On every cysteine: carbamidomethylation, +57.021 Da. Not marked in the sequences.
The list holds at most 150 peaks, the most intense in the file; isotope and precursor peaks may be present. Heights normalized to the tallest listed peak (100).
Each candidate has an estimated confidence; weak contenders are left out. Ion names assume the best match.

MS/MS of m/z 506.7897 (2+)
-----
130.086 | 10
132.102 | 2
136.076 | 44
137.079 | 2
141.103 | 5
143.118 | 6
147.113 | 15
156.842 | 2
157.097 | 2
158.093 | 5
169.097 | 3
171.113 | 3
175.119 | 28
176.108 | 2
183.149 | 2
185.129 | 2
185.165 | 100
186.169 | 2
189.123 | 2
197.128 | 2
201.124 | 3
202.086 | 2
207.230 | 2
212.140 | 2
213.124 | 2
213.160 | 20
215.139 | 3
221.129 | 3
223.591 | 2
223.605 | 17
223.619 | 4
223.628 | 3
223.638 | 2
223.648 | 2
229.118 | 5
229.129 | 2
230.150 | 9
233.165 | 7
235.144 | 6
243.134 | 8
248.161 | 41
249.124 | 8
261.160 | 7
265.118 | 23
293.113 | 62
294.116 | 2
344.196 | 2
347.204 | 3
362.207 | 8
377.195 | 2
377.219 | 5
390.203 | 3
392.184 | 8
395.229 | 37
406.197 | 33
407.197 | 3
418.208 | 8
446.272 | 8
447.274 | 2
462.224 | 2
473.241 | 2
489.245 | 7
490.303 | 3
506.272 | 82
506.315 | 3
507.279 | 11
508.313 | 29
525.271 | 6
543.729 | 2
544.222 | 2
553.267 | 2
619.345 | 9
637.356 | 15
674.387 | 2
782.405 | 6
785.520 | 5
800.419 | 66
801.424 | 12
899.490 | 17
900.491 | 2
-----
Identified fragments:
147.113: y1
248.161: y2
395.229: y3
637.356: y5
800.419: y6
899.490: y7
213.160: b2
130.086: y1-17
230.150: y2-18
377.219: y3-18
490.303: y4-18
619.345: y5-18
782.405: y6-18
185.165: a2
215.139: int EL-28
221.129: int FT-28
233.165: int LF-28
243.134: int EL
249.124: int FT
261.160: int LF
265.118: int YE-28
293.113: int YE
344.196: int LFT-18
362.207: int LFT
390.203: int ELF
392.184: int VYE
406.197: int YEL
553.267: int YELF
136.076: immonium Y
137.079: immonium Y iso1
186.169: a2 iso1
294.116: int YE iso1
407.197: int YEL iso1
801.424: y6 iso1
900.491: y7 iso1
Assignment: LVYELFTK (prob. 0.99)
Modified residues: none; Theoretical neutral mass: 1011.5641 Da; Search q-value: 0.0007

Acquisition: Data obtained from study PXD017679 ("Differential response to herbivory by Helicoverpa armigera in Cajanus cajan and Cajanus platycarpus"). Sample origin: Cajanus cajan. Leaf protein extraction, FASP digestion with trypsin, C18 stage-tip cleanup, LC-MS/MS on Q Exactive HF. Conditions of this sample: material: leaf. Protein digestion was performed with trypsin. Instrument: Q Exactive HF.